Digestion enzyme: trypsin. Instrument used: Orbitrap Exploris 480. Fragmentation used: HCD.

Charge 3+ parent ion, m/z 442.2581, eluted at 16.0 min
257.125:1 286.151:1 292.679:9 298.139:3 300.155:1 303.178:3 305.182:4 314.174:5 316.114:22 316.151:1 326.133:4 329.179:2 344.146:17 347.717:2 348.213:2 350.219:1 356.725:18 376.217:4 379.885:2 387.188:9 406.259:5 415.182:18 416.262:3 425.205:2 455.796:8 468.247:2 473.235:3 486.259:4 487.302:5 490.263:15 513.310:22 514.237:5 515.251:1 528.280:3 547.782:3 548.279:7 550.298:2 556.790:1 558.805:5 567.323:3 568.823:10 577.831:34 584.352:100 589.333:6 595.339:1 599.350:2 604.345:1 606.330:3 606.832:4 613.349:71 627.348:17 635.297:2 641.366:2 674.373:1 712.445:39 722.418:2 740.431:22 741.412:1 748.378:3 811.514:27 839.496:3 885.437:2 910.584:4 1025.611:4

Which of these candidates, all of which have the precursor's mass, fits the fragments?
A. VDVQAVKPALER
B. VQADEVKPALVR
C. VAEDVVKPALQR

VAEDVVKPALQR, listed as C. Ion types: b and y; matched: 3 for A, 1 for B and 18 for C.

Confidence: 0.99
Peak annotations: 286.15 [y2-17], 292.68 [y5^2], 300.16 [b3], 303.18 [y2], 314.17 [int(DVV)], 316.11 [int(AED)], 326.13 [int(EDV-18)], 344.15 [int(EDV)], 348.21 [y6-17^2], 356.73 [y6^2], 387.19 [a4], 406.26 [y7^2], 415.18 [b4], 416.26 [y3], 455.80 [y8^2], 487.30 [y4], 513.31 [y9^2], 567.32 [y5-17], 568.82 [y10-18^2], 577.83 [y10^2], 584.35 [y5], 604.35 [y11-18^2], 613.35 [y11^2], 712.45 [y6], 741.41 [b7], 811.51 [y7], 910.58 [y8], 1025.61 [y9]